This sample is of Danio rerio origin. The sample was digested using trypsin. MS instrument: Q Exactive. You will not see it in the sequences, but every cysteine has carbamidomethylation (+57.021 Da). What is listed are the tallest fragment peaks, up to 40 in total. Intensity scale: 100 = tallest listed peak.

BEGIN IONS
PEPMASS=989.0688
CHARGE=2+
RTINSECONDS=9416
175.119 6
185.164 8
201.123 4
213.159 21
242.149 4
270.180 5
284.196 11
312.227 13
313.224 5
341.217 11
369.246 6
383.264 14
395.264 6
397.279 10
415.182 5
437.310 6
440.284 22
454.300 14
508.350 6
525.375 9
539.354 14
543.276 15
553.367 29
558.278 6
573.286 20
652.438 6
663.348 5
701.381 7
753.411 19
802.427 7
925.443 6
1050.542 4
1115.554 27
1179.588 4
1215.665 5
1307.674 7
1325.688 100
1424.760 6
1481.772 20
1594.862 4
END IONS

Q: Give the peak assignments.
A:
a2	185.164
b2	213.159
int(ALG)	242.149
int(LGV)	270.180
int(LVA)	284.196
b3	312.227
int(VALG)	341.217
b4	383.264
int(LVAL)	397.279
int(PSET)	415.182
a6	525.375
int(PSETK)	543.276
b6	553.367
y10(2+)	558.278
y5	573.286
b7	652.438
y12(2+)	663.348
y6	701.381
y7	802.427
y10	1115.554
y12-18	1307.674
y12	1325.688
y13	1424.760
y14	1481.772
y15	1594.862

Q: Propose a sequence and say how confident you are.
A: VLVALGVPLPSETKPAEEK
P(correct): 99%

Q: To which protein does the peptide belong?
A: Interleukin enhancer-binding factor 3a (ilf3a, F1QZW7), residues 518 to 536.

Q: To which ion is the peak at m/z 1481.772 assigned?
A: m/z 1481.772 represents y14, namely the last 14 residues (GVPLPSETKPAEEK), charge 1+.

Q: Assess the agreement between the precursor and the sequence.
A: Since the calculated m/z is 989.0670, the error works out to +1.8 ppm.

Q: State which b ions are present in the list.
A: b2, b3, b4, b6 and b7.